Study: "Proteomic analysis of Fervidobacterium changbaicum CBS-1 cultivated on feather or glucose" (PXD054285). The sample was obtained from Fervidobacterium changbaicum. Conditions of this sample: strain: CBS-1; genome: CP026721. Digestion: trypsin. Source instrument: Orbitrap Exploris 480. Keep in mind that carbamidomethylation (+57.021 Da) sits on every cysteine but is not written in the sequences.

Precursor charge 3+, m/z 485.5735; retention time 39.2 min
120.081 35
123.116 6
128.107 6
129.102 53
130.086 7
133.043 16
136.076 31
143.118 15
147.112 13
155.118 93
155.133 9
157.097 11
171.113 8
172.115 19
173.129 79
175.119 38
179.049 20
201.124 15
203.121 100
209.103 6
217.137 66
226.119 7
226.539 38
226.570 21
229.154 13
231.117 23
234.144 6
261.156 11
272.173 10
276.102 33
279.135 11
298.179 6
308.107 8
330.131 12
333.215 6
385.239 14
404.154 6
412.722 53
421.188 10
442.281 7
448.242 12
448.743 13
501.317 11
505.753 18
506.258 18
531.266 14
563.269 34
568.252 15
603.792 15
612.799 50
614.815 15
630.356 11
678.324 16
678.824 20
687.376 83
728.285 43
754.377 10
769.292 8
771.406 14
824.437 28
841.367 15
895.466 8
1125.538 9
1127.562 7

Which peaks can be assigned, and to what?
175.119: y1 | 203.121: a2 | 231.117: b2 | 330.131: VDD internal | 412.722: y8^2+ | 448.242: y9^2+ | 448.743: y9^2+ 13C | 501.317: y5 | 505.753: y10^2+ | 506.258: y10^2+ 13C | 563.269: y11^2+ | 603.792: y12-H2O^2+ | 612.799: y12^2+ | 630.356: y6 | 678.324: y13^2+ | 678.824: y13^2+ 13C | 687.376: y7 | 824.437: y8 | 895.466: y9 | 1125.538: y11

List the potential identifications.
1. VMVDDAHGEGVLGR, 99%

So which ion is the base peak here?
The m/z 203.121 peak is a2, meaning the first 2 residues (VM), charge 1+, minus CO.